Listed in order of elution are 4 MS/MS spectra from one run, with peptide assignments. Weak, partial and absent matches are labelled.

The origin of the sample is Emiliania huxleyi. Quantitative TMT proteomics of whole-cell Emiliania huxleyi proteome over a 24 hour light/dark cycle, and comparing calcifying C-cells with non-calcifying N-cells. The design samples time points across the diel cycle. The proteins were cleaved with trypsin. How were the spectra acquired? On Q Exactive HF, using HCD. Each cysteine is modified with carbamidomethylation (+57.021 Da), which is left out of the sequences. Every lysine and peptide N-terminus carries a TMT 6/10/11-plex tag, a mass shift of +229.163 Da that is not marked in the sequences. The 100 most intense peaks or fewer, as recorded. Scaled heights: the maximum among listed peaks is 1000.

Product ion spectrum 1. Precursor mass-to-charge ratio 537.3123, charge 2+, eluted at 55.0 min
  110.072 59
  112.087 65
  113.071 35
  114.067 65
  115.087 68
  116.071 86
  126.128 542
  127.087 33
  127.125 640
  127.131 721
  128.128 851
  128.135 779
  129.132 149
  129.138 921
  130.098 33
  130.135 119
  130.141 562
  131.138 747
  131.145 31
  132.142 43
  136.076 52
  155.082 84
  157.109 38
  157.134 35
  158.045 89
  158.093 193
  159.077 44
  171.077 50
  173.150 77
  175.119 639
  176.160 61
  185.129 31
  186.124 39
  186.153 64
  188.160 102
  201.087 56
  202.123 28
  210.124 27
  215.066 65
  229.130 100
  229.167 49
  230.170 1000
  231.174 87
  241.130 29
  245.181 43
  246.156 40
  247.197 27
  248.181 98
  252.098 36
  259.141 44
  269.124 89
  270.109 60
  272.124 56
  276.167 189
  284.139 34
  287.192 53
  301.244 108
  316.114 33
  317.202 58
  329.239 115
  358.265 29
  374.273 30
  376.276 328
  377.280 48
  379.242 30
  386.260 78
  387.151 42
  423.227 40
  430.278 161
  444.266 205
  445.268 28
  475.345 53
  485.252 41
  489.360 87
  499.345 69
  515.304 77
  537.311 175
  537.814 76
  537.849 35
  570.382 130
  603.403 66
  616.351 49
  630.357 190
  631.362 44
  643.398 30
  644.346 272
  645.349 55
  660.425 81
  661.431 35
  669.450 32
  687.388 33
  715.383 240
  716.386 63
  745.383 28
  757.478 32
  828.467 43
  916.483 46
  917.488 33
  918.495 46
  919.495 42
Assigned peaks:
| m/z | ion |
|---|---|
| 175.119 | y1 |
| 246.156 | y2 |
| 430.278 | y4 |
| 630.357 | y6 |
| 745.383 | y7 |
| 329.239 | b1 |
| 444.266 | b2 |
| 515.304 | b3 |
| 644.346 | b4 |
| 715.383 | b5 |
| 828.467 | b6 |
| 157.109 | y1-H2O |
| 158.093 | y1-NH3 |
| 229.130 | y2-NH3 |
| 301.244 | a1 |
| 616.351 | a4 |
| 687.388 | a5 |
| 537.311 | prec++ |
| 272.124 | AEA internal |
| 316.114 | DAE internal |
| 387.151 | DAEA internal |
| 112.087 | immonium R-NH3 |
| 230.170 | tag ion |
| 126.128 | reporter |
| 127.125 | reporter |
| 127.131 | reporter |
| 128.128 | reporter |
| 128.135 | reporter |
| 129.132 | reporter |
| 129.138 | reporter |
| 130.135 | reporter |
| 130.141 | reporter |
| 131.138 | reporter |
| 131.145 | reporter |
| 132.142 | reporter isotope |
| 231.174 | tag ion isotope |
| 445.268 | b2 isotope |
| 537.814 | prec++ isotope |
| 631.362 | y6 isotope |
| 645.349 | b4 isotope |
| 716.386 | b5 isotope |
Interpretation: VDAEAIAR, probability 90%
Calculated monoisotopic mass: 1072.6080 Da
Matched intensity: 75%

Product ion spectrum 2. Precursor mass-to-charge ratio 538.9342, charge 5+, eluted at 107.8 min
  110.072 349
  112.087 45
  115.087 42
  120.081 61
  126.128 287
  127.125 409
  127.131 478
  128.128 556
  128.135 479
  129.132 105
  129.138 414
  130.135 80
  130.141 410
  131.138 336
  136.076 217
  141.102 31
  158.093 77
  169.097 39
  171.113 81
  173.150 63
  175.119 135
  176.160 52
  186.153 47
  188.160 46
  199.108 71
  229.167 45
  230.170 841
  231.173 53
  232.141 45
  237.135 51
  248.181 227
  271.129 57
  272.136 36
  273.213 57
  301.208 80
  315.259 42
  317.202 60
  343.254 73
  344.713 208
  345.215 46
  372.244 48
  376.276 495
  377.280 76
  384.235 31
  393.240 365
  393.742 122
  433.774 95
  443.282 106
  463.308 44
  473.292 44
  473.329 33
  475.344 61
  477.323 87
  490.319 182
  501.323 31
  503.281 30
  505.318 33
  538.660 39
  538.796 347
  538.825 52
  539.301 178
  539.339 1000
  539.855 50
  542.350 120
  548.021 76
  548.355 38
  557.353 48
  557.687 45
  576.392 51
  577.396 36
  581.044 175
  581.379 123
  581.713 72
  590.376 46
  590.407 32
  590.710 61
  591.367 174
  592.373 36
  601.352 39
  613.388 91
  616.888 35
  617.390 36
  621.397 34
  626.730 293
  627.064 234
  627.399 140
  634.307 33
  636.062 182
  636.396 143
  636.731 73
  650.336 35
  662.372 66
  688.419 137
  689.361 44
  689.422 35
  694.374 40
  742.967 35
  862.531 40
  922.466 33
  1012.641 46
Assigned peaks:
| m/z | ion |
|---|---|
| 376.276 | y1 |
| 490.319 | y2 |
| 591.367 | y3 |
| 688.419 | y4 |
| 344.713 | y4++ |
| 393.240 | y5++ |
| 301.208 | b1 |
| 372.244 | b2 |
| 443.282 | b3 |
| 542.350 | b4 |
| 613.388 | b5 |
| 433.774 | b7++ |
| 616.888 | b11++ |
| 501.323 | b13+++ |
| 557.353 | b15+++ |
| 590.376 | b16+++ |
| 636.062 | b17+++ |
| 473.292 | y2-NH3 |
| 384.235 | y5-H2O++ |
| 742.967 | b13-NH3++ |
| 273.213 | a1 |
| 110.072 | immonium H |
| 112.087 | immonium R-NH3 |
| 230.170 | tag ion |
| 126.128 | reporter |
| 127.125 | reporter |
| 127.131 | reporter |
| 128.128 | reporter |
| 128.135 | reporter |
| 129.132 | reporter |
| 129.138 | reporter |
| 130.135 | reporter |
| 130.141 | reporter |
| 131.138 | reporter |
| 231.173 | tag ion isotope |
| 345.215 | y4++ isotope |
| 377.280 | y1 isotope |
| 393.742 | y5++ isotope |
| 557.687 | b15+++ isotope |
| 590.710 | b16+++ isotope |
| 592.373 | y3 isotope |
| 617.390 | b11++ isotope |
| 636.396 | b17+++ isotope |
| 636.731 | b17+++ 2nd isotope |
| 689.422 | y4 isotope |
Interpretation: AAAVAPRPVGLLRPAVHPPTNK, probability 99%
Calculated monoisotopic mass: 2689.6274 Da
Matched intensity: 61%

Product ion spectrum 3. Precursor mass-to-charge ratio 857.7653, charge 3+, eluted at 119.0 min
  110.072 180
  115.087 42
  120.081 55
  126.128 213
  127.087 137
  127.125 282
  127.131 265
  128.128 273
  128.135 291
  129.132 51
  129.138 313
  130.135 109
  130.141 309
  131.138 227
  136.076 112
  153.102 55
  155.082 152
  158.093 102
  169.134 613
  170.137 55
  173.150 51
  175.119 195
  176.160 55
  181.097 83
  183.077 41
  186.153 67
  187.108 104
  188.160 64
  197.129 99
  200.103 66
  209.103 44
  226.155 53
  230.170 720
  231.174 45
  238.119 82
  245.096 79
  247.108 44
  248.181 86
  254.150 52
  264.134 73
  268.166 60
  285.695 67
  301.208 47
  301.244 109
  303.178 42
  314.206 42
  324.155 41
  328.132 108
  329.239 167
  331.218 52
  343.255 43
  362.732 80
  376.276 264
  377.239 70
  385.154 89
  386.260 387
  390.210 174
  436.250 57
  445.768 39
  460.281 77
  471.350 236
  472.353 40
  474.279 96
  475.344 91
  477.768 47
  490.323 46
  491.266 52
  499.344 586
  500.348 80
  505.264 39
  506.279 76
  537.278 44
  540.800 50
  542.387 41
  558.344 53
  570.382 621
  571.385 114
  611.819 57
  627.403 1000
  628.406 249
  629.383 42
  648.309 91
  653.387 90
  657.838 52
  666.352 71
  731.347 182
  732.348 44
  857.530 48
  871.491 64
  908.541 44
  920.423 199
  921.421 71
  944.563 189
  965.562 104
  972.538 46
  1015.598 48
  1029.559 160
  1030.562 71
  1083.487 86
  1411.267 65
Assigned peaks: nothing assigned
Interpretation: no confident match

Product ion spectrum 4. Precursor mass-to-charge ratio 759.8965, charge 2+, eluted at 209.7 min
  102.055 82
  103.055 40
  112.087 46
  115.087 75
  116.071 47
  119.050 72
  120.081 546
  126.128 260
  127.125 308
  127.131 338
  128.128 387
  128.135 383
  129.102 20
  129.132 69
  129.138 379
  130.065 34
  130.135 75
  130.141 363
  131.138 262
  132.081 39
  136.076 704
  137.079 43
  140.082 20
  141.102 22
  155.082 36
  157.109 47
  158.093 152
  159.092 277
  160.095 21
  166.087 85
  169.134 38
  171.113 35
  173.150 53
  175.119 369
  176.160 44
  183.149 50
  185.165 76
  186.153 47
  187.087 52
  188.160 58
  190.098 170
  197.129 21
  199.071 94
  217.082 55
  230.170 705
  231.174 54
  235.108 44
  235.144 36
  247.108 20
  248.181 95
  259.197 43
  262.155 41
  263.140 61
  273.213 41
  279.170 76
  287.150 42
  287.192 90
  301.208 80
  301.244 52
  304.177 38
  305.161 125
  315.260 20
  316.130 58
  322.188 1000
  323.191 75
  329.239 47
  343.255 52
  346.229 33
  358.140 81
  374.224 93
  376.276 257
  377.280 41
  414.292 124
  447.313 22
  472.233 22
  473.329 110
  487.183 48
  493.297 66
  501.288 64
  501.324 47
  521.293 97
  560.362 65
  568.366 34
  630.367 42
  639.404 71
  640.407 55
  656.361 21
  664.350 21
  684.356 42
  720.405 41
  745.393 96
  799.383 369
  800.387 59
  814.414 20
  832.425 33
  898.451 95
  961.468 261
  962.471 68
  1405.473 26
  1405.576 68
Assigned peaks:
| m/z | ion |
|---|---|
| 175.119 | y1 |
| 322.188 | y2 |
| 720.405 | y6 |
| 287.192 | b1 |
| 374.224 | b2 |
| 521.293 | b3 |
| 684.356 | b4 |
| 799.383 | b5 |
| 898.451 | b6 |
| 157.109 | y1-H2O |
| 158.093 | y1-NH3 |
| 304.177 | y2-H2O |
| 305.161 | y2-NH3 |
| 259.197 | a1 |
| 346.229 | a2 |
| 493.297 | a3 |
| 656.361 | a4 |
| 235.108 | SF internal |
| 112.087 | immonium R-NH3 |
| 120.081 | immonium F |
| 136.076 | immonium Y |
| 230.170 | tag ion |
| 126.128 | reporter |
| 127.125 | reporter |
| 127.131 | reporter |
| 128.128 | reporter |
| 128.135 | reporter |
| 129.132 | reporter |
| 129.138 | reporter |
| 130.135 | reporter |
| 130.141 | reporter |
| 131.138 | reporter |
| 137.079 | immonium Y isotope |
| 231.174 | tag ion isotope |
| 323.191 | y2 isotope |
| 800.387 | b5 isotope |
Interpretation: GSFYDVIADFR, probability 95%
Calculated monoisotopic mass: 1517.7717 Da
Matched intensity: 66%